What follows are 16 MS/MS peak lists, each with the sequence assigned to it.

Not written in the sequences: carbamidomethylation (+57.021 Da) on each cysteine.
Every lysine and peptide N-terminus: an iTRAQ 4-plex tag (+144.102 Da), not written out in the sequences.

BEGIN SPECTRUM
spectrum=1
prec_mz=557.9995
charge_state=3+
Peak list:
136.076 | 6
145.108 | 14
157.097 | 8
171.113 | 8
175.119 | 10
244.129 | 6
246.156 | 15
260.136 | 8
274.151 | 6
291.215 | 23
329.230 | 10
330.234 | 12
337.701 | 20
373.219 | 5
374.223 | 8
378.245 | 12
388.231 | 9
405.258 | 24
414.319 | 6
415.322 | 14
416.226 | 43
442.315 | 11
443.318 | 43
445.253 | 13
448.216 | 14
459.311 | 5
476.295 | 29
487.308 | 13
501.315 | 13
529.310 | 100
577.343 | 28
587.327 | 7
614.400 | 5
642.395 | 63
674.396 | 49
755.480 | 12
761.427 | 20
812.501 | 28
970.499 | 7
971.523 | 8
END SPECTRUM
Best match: EAALILGVSPTANK
Estimated probability: 99%
Matched intensity: 71% | Protein's organism: Mus musculus
Ions assigned:
b4	529.31
b5	642.40
y5	674.40
b3	416.23
y3	476.30
b7	812.50
y4	577.34
y2	405.26
y1	291.22
y5^2	337.70
y6	761.43
a1	246.16
tag ion	145.11
a4	501.32
b6	755.48
a3	388.23
int LG	171.11
int GV	157.10
b1	274.15
int GVS	244.13
a5	614.40

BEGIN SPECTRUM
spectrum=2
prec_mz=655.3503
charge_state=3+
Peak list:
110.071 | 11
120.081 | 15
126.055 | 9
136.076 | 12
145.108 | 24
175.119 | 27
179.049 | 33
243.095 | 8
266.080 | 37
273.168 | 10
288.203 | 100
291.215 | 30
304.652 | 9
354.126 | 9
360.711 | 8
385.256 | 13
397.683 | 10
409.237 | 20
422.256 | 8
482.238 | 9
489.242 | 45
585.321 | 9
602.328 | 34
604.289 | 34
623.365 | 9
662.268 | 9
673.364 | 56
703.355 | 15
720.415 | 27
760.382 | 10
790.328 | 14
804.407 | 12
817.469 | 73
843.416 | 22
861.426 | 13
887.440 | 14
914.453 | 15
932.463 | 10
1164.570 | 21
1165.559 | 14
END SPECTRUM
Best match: AASDIAMTELPPTHPIR
Estimated probability: 99%
Matched intensity: 55% | Protein's organism: Mus musculus
Ions assigned:
y2	288.20
y7	817.47
b6	673.36
b4	489.24
b5	602.33
y1	175.12
y6	720.42
tag ion	145.11
y7^2	409.24
b8-H2O	887.44
y3	385.26
b7	804.41
immonium H	110.07
y5	623.37
y6^2	360.71

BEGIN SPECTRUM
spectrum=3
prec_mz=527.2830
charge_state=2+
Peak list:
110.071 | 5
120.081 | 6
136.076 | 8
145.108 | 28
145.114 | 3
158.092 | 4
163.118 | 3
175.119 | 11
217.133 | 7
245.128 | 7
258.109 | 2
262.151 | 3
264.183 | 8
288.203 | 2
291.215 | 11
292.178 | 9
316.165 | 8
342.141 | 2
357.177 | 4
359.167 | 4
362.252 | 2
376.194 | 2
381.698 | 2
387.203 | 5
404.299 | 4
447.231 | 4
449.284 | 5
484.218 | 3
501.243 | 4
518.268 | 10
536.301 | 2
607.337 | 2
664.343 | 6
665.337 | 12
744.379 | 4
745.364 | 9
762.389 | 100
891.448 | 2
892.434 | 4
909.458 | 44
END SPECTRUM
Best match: FPFAANSR
Estimated probability: 99%
Matched intensity: 70% | Protein's organism: Mus musculus
Ions assigned:
y7	762.39
tag ion	145.11
y6	665.34
y1	175.12
y5	518.27
b1	292.18
y7-NH3	745.36
int PFA	316.17
a1	264.18
int PF	245.13
int PF-CO	217.13
immonium F	120.08
int PFAA	387.20
y5-NH3	501.24
y4	447.23
y3-NH3	359.17
y7-H2O	744.38
y1-NH3	158.09
y2	262.15
y3	376.19
y7^2	381.70
b3	536.30
b4	607.34

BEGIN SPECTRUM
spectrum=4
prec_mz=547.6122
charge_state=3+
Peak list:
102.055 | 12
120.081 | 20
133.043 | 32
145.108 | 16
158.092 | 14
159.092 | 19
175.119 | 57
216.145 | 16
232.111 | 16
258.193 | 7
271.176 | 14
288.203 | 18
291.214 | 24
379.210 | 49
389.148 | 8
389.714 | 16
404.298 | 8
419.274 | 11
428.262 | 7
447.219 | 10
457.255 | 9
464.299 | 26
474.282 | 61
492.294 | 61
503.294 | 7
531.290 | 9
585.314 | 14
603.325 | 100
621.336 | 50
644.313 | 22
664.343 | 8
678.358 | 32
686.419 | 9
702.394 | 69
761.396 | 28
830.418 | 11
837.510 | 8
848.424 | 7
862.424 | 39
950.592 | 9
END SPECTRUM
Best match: AYLEGTCVEWLR
Estimated probability: 99%
Matched intensity: 78%
Ions assigned:
y4	603.33
y5	702.39
b3	492.29
y3	474.28
y1	175.12
b4	621.34
b2	379.21
y6	862.42
immonium C(cam)	133.04
b5	678.36
b6-H2O	761.40
a3	464.30
immonium W	159.09
y2	288.20
tag ion	145.11
b1	216.15
y4-H2O	585.31
y1-NH3	158.09
y2-NH3	271.18
immonium E	102.06
y3-NH3	457.26
int CVE	389.15

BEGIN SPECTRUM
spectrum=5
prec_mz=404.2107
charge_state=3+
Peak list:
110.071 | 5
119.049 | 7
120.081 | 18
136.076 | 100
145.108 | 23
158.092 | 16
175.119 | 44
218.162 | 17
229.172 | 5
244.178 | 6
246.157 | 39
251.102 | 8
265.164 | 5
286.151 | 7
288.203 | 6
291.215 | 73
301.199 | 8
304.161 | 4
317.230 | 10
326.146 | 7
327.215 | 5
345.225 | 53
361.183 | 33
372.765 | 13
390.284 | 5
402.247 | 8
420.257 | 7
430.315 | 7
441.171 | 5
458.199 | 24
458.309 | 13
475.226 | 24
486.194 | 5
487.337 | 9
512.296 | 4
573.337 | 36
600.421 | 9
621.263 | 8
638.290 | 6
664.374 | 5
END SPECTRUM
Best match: TVIDYNGER
Estimated probability: 99%
Matched intensity: 68% | Protein's organism: Mus musculus
Ions assigned:
immonium Y	136.08
b2	345.23
y1	175.12
b1	246.16
b4	573.34
y3	361.18
y4-NH3	458.20
y4	475.23
tag ion	145.11
a1	218.16
y1-NH3	158.09
b3	458.31
a2	317.23
y5-NH3	621.26
y2-H2O	286.15
a3	430.32
y5	638.29
b2-H2O	327.22
y2	304.16

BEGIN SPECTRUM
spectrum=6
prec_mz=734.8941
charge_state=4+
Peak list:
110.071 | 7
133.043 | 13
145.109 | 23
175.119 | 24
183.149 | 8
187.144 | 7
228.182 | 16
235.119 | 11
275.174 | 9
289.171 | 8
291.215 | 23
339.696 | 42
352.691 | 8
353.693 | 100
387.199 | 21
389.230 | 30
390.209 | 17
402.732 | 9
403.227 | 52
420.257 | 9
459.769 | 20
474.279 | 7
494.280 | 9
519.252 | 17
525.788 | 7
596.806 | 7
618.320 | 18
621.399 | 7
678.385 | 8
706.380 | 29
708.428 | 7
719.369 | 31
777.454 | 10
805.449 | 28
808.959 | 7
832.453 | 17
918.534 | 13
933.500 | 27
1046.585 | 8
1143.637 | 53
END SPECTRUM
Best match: KCEVLCNQSNKPITLTVEQSR
Estimated probability: 99%
Matched intensity: 70% | Protein's organism: Mus musculus
Ions assigned:
b3^2	353.69
y10	1143.64
b4^2	403.23
y6	719.37
b3	706.38
b4	805.45
y8	933.50
y1	175.12
tag ion	145.11
b5^2	459.77
y5	618.32
y7	832.45
y4	519.25
y3	390.21
b5	918.53
immonium C(cam)	133.04
a4	777.45
b2^2	289.17
a3	678.39
y9	1046.59
y13^2	808.96
int SNK	474.28
b7^2	596.81

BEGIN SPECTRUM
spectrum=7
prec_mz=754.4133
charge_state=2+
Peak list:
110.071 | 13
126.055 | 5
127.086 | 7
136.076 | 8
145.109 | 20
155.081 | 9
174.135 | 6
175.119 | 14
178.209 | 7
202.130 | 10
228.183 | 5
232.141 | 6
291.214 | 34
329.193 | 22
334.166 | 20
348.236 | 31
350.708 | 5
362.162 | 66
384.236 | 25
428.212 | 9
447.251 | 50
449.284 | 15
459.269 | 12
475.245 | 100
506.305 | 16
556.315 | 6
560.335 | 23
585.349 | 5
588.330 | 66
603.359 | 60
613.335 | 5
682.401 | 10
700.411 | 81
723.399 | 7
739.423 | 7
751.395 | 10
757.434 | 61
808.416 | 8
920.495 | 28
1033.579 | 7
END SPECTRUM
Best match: GCLLYGPPGTGK
Estimated probability: 99%
Matched intensity: 86% | Protein's organism: Mus musculus
Ions assigned:
b3	475.25
y6	700.41
b4	588.33
b2	362.16
y7	757.43
y5	603.36
a3	447.25
y1	291.21
y2	348.24
y8	920.50
a4	560.34
tag ion	145.11
a2	334.17
y4	506.31
y3	449.28
b1	202.13
y6-H2O	682.40
b5	751.40
int GP	155.08
b6	808.42
immonium Y	136.08
int GP-CO	127.09
y7-H2O	739.42
y9	1033.58
a5	723.40
a1	174.14
y6^2	350.71
y5-H2O	585.35

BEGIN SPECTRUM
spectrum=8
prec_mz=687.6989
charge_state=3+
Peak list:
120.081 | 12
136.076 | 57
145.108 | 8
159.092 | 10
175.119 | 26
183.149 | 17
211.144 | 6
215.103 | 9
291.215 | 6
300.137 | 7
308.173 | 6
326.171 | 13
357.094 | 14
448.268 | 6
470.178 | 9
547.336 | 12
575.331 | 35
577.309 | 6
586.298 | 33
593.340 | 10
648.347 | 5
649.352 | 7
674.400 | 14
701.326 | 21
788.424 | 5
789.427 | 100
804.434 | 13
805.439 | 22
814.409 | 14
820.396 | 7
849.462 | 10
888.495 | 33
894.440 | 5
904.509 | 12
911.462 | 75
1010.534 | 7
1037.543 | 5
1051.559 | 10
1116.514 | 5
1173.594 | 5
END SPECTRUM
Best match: YGPIVDVYVPLDFYTR
Estimated probability: 99%
Matched intensity: 76%
Ions assigned:
b6	789.43
y7	911.46
immonium Y	136.08
b4	575.33
b7	888.50
y4	586.30
y1	175.12
y5	701.33
int PI-CO	183.15
b5	674.40
y6	814.41
int PLD	326.17
immonium F	120.08
a4	547.34
b8	1051.56
int VD	215.10
tag ion	145.11
y8	1010.53
b1	308.17
int PI	211.14
y7-NH3	894.44
y9	1173.59

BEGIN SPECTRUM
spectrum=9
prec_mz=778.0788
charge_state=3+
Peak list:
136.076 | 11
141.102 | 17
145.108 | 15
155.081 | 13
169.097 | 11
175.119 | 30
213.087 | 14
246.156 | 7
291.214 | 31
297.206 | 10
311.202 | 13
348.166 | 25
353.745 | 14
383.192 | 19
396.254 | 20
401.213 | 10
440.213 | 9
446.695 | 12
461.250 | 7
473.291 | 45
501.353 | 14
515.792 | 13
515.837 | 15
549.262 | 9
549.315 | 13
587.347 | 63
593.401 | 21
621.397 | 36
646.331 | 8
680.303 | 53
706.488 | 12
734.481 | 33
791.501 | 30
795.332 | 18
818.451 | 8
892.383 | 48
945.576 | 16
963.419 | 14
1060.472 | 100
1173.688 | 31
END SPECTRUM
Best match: KGFIGPGIDVPAPDMSTGER
Estimated probability: 99%
Matched intensity: 79% | Protein's organism: Mus musculus
Ions assigned:
y10	1060.47
b9^2	587.35
y6	680.30
y8	892.38
b7^2	473.29
b3	621.40
b4	734.48
b9	1173.69
b5	791.50
y1	175.12
a3	593.40
b5^2	396.25
int PGID	383.19
y7	795.33
int PA-CO	141.10
b7	945.58
tag ion	145.11
int PD	213.09
y9	963.42
b3^2	311.20
int GP	155.08
y8^2	446.70
a4	706.49
int PA	169.10
y5	549.26
b14-NH3^2	818.45

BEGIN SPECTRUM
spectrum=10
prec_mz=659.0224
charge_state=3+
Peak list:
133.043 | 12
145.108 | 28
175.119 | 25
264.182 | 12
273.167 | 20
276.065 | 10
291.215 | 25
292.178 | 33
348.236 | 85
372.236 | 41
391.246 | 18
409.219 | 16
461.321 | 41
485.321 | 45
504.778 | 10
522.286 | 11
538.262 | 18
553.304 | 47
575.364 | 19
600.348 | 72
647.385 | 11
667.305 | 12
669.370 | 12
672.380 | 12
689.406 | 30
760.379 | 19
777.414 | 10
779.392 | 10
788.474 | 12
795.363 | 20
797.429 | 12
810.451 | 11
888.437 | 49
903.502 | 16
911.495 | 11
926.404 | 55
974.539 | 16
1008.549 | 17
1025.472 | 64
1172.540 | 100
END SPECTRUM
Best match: QVIDCQLADVNNLGK
Estimated probability: 99%
Matched intensity: 51% | Protein's organism: Mus musculus
Ions assigned:
y2	348.24
b4	600.35
b6	888.44
b3	485.32
y3	461.32
b2	372.24
y5	689.41
tag ion	145.11
y1	291.22
b1	273.17
b5	760.38
y4	575.36
y7	903.50
y8	974.54
y6	788.47
y5-NH3	672.38
immonium C(cam)	133.04
int DC	276.07

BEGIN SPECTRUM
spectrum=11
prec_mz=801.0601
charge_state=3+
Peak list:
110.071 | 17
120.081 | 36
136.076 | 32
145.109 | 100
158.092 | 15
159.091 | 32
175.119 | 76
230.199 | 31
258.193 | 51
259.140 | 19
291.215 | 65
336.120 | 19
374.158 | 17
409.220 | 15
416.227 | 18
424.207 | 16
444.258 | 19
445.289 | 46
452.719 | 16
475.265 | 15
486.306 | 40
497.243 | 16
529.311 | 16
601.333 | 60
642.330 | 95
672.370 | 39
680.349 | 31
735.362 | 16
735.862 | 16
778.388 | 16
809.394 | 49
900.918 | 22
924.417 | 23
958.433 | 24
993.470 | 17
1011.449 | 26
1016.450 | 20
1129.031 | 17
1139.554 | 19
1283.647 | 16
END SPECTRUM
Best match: LLDDAMEADKSDEWFATR
Estimated probability: 99%
Matched intensity: 67% | Protein's organism: Mus musculus
Ions assigned:
tag ion	145.11
y9^2	642.33
y1	175.12
b4	601.33
b1	258.19
y6	809.39
b3	486.31
b5	672.37
immonium F	120.08
immonium W	159.09
a1	230.20
y5	680.35
y8	1011.45
y15^2	958.43
y7	924.42
y14^2	900.92
y2-NH3	259.14
y11^2+i	735.86
y11^2	735.36
y9	1283.65
y1-NH3	158.09
int DKS	475.27

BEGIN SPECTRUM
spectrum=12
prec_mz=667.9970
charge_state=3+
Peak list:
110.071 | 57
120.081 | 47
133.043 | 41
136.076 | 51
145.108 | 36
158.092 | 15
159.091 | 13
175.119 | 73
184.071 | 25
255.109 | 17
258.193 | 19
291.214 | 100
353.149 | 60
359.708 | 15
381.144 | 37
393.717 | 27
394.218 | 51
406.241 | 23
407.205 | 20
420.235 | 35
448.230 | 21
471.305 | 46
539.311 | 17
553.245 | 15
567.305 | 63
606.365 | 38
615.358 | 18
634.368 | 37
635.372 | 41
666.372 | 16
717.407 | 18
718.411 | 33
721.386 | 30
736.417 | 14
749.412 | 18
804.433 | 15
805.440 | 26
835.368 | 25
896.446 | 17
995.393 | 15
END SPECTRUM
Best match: GFAFVTFDDHDTVDK
Estimated probability: 99%
Matched intensity: 34%
Ions assigned:
y1	291.21
b4	567.31
immonium H	110.07
immonium F	120.08
tag ion	145.11
b3	420.24
y5	721.39
y2	406.24
b6-H2O	749.41
a4	539.31
b5	666.37

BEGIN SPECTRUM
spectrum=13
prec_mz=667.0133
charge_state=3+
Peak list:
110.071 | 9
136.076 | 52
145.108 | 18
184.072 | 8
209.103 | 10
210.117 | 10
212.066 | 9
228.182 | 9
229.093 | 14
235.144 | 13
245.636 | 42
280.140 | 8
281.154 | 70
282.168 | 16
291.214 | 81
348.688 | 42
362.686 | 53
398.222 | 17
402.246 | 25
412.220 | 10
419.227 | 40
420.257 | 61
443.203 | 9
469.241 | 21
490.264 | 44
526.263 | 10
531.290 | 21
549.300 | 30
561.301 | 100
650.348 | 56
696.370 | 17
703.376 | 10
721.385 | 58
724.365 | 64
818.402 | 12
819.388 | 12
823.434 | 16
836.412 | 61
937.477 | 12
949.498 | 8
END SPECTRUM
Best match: HHAAYVNNLNATEEK
Estimated probability: 99%
Matched intensity: 85% | Protein's organism: Mus musculus
Ions assigned:
b4	561.30
y1	291.21
b4^2	281.15
b5	724.37
y2	420.26
y5	721.39
y4	650.35
b5^2	362.69
immonium Y	136.08
b3	490.26
b3^2	245.64
b2	419.23
y3	549.30
y2-H2O	402.25
b7^2	469.24
y3-H2O	531.29
tag ion	145.11
a5	696.37
b1	282.17
b6	823.43
int NN	229.09
b7	937.48
y6-NH3	818.40
b6^2	412.22
b8^2	526.26
y5-H2O	703.38
int HA	209.10
b2^2	210.12
int HAAY	443.20
immonium H	110.07
int HAA	280.14

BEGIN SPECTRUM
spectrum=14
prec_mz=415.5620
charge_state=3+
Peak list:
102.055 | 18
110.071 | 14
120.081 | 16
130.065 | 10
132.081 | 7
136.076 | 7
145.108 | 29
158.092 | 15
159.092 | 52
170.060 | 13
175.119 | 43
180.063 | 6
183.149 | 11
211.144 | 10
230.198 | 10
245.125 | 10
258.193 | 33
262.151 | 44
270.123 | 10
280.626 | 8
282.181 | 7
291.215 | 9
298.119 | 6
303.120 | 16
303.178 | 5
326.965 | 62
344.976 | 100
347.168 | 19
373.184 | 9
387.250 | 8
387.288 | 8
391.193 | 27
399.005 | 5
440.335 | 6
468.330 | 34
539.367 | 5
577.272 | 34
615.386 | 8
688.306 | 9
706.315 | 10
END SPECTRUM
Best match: IPLAEWESR
Estimated probability: 99%
Matched intensity: 56% | Protein's organism: Mus musculus
Ions assigned:
immonium W	159.09
y2	262.15
y1	175.12
b3	468.33
y4	577.27
b1	258.19
tag ion	145.11
y3	391.19
immonium E	102.06
y1-NH3	158.09
int PL-CO	183.15
y5	706.32
int PL	211.14
a1	230.20
y2-NH3	245.13
y3-H2O	373.18
y5-H2O	688.31
y4-NH3^2	280.63
int PLA	282.18
a3	440.34
b4	539.37

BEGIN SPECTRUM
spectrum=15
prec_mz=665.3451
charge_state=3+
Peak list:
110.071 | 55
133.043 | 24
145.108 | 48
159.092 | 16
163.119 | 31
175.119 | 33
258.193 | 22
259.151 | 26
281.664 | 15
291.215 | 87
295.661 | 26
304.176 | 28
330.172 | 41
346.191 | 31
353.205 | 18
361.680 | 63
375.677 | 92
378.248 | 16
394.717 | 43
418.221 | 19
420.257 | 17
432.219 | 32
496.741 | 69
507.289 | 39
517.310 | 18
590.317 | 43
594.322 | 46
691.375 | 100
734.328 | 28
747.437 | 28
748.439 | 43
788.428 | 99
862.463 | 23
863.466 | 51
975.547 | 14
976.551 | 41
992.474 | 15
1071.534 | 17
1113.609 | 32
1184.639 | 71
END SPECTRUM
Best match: NPPHCLEITPPSSEK
Estimated probability: 99%
Matched intensity: 59%
Ions assigned:
y5	691.38
y6	788.43
b5^2	375.68
y1	291.22
b7^2	496.74
immonium H	110.07
tag ion	145.11
y4	594.32
b4	590.32
y6^2	394.72
y3	507.29
b6^2	432.22
y5^2	346.19
int PPHCLE	734.33
b1	259.15
b4^2	295.66
immonium C(cam)	133.04
y2	420.26
b7	992.47

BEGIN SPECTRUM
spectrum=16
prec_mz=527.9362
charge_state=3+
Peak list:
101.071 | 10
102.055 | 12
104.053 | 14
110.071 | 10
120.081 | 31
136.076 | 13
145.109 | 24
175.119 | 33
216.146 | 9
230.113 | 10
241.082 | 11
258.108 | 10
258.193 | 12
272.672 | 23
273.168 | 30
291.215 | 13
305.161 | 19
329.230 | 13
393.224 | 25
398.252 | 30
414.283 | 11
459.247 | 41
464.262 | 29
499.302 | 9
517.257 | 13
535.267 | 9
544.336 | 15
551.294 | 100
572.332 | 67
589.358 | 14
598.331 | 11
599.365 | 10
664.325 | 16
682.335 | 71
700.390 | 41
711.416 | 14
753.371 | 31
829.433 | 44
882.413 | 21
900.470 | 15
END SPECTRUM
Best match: QWLQEAMSAAFR
Estimated probability: 99%
Matched intensity: 76% | Protein's organism: Mus musculus
Ions assigned:
y5	551.29
y6	682.34
b3	572.33
b5	829.43
b4	700.39
b2	459.25
y1	175.12
immonium F	120.08
y7	753.37
b1	273.17
y4	464.26
y3	393.22
tag ion	145.11
y8	882.41
y2-NH3	305.16
y6-H2O	664.33
a3	544.34
b6	900.47
immonium M	104.05
immonium E	102.06
int QE	258.11
int SAA	230.11
immonium Q	101.07

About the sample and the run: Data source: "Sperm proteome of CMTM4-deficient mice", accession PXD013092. Species of origin: Mus musculus. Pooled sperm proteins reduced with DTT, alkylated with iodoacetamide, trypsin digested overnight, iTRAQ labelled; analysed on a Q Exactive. Proteins were proteolysed with trypsin. Mass spectrometer used: Q Exactive.